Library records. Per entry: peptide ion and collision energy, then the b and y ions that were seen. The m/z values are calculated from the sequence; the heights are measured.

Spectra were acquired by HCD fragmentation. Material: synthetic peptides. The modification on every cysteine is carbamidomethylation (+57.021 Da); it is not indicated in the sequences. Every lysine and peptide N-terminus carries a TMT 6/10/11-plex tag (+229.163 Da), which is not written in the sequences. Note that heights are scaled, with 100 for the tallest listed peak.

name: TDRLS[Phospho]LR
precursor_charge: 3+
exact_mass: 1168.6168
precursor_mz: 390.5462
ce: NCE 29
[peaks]
175.12 (6%) <y1+>
288.20 (4%) <y2+>
301.68 (5%) <b3++>
358.22 (100%) <b4++>
446.24 (5%) <b2+>

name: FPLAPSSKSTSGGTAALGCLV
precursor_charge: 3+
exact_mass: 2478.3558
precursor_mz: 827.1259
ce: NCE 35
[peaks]
231.17 (18%) <y2+>
377.24 (44%) <b1+>
391.20 (4%) <y3+>
587.38 (15%) <b3+>
643.90 (13%) <b8++>
658.41 (43%) <b4+>
687.41 (13%) <b9++>
737.94 (15%) <b10++>
781.45 (12%) <b11++>
809.96 (8%) <b12++>
838.47 (16%) <b13++>
889.00 (33%) <b14++>
924.52 (59%) <b15++>
960.04 (100%) <b16++>
1016.58 (23%) <b17++>
1045.09 (24%) <b18++>
1125.10 (7%) <b19++>

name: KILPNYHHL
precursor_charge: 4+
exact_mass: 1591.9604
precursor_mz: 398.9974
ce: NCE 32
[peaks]
132.10 (3%) <y1+>
136.08 (14%) <y3+++>
269.16 (20%) <y2+>
285.15 (2%) <y4++>
294.22 (22%) <b1++>
350.76 (77%) <b2++>
390.69 (1%) <y6++>
406.22 (8%) <y3+>
407.30 (100%) <b3++>
455.83 (1%) <b4++>
512.85 (16%) <b5++>
569.28 (2%) <y4+>
587.43 (1%) <b1+>
594.38 (4%) <b6++>
662.91 (1%) <b7++>
683.33 (2%) <y5+>
780.38 (1%) <y6+>
813.60 (1%) <b3+>

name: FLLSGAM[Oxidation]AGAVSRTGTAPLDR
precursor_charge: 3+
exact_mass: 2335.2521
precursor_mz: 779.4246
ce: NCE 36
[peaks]
175.12 (100%) <y1+>
377.24 (33%) <b1+>
490.32 (33%) <b2+>
493.77 (7%) <y9++>
500.28 (13%) <y4+>
571.32 (7%) <y5+>
603.41 (27%) <b3+>
686.37 (13%) <y14++>
690.44 (13%) <b4+>
729.39 (13%) <y7+>
747.46 (27%) <b5+>
818.50 (27%) <b6+>
830.44 (20%) <y8+>
867.43 (7%) <y18++>
919.00 (7%) <b17++>
980.52 (7%) <y20++>
1081.58 (13%) <b20++>

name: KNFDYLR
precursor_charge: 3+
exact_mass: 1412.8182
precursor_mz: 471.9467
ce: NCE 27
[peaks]
175.12 (34%) <y1+>
288.20 (2%) <y2+>
294.22 (6%) <b1++>
351.24 (5%) <b2++>
424.77 (4%) <b3++>
451.27 (39%) <y3+>
482.29 (100%) <b4++>
563.82 (31%) <b5++>
566.29 (2%) <y4+>
620.36 (22%) <b6++>
713.36 (2%) <y5+>
827.40 (3%) <y6+>

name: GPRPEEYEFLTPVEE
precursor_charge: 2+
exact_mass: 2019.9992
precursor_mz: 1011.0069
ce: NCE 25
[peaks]
277.10 (11%) <y2+>
287.19 (1%) <b1+>
376.17 (3%) <y3+>
473.22 (100%) <y4+>
540.35 (2%) <b3+>
574.27 (20%) <y5+>
594.30 (4%) <b8++>
667.83 (9%) <b9++>
687.36 (2%) <y6+>
724.37 (21%) <b10++>
774.90 (72%) <b11++>
823.42 (5%) <b12++>
834.42 (2%) <y7+>
872.96 (28%) <b13++>
895.48 (2%) <b6+>
937.48 (35%) <b14++>
1187.59 (3%) <b8+>
1334.66 (2%) <b9+>
1447.74 (5%) <b10+>
1548.79 (12%) <b11+>

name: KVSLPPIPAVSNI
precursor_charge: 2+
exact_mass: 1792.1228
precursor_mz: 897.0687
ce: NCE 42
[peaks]
246.14 (11%) <y2+>
333.18 (6%) <y3+>
432.25 (2%) <y4+>
540.86 (17%) <b6++>
587.43 (67%) <b1+>
597.40 (50%) <b7++>
600.34 (13%) <y6+>
645.93 (4%) <b8++>
681.45 (6%) <b9++>
686.50 (39%) <b2+>
773.53 (98%) <b3+>
886.61 (100%) <b4+>
907.52 (4%) <y9+>
983.67 (11%) <b5+>
1193.80 (11%) <b7+>

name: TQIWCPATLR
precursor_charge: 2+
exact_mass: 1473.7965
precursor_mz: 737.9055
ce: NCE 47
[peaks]
175.12 (82%) <y1+>
288.20 (14%) <y2+>
331.22 (51%) <b1+>
389.25 (7%) <y3+>
459.28 (100%) <b2+>
460.29 (13%) <y4+>
557.34 (22%) <y5+>
572.36 (67%) <b3+>
717.37 (7%) <y6+>
758.44 (19%) <b4+>
903.45 (8%) <y7+>
918.47 (8%) <b5+>
1016.53 (4%) <y8+>
1144.59 (2%) <y9+>

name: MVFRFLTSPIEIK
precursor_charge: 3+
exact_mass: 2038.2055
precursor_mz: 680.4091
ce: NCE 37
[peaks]
361.21 (17%) <b1+>
376.28 (100%) <y1+>
382.23 (23%) <b4++>
414.77 (24%) <y5++>
455.76 (5%) <b5++>
458.29 (6%) <y6++>
460.28 (21%) <b2+>
489.36 (78%) <y2+>
512.30 (10%) <b6++>
562.83 (12%) <b7++>
606.34 (43%) <b8++>
607.35 (16%) <b3+>
618.40 (72%) <y3+>
654.87 (11%) <b9++>
711.41 (24%) <b10++>
731.49 (23%) <y4+>
775.93 (73%) <b11++>
790.47 (8%) <y11++>
828.54 (70%) <y5+>
832.48 (14%) <b12++>
840.01 (23%) <y12++>
915.57 (20%) <y6+>
1016.62 (17%) <y7+>